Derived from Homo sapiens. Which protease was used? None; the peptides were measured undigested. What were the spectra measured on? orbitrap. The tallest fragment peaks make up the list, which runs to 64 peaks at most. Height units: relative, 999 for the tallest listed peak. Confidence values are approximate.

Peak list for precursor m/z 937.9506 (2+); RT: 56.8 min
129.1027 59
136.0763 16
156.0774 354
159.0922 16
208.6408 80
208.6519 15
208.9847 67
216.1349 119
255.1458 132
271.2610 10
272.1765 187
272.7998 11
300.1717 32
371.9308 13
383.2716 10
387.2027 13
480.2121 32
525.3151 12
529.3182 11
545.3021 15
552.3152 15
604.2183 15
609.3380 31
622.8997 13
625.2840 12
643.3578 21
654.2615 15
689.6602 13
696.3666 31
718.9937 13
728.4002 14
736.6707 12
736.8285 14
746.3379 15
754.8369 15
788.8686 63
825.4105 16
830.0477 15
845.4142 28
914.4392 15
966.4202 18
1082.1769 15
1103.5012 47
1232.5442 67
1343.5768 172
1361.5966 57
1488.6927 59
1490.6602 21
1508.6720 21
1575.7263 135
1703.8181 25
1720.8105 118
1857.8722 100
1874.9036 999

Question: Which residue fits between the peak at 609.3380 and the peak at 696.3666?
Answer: The spacing of 87.0286 matches serine (S), whose residue mass is 87.0320.

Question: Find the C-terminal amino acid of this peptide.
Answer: The residue is histidine (H).

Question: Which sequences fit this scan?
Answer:
1. WISKQEYDESGPSIVH, 0.99

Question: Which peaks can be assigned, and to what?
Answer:
- 136.0763: immonium Y
- 156.0774: y1
- 159.0922: immonium W
- 255.1458: y2
- 272.1765: a2
- 300.1717: b2
- 387.2027: b3
- 552.3152: y5
- 609.3380: y6
- 643.3578: b5
- 696.3666: y7
- 825.4105: y8
- 1103.5012: y10
- 1232.5442: y11
- 1343.5768: y12-17
- 1488.6927: y13
- 1490.6602: b13-17
- 1575.7263: y14
- 1874.9036: prec

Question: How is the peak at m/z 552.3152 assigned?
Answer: mz=552.3152; ion=y5; description=the last 5 residues (PSIVH), charge 1+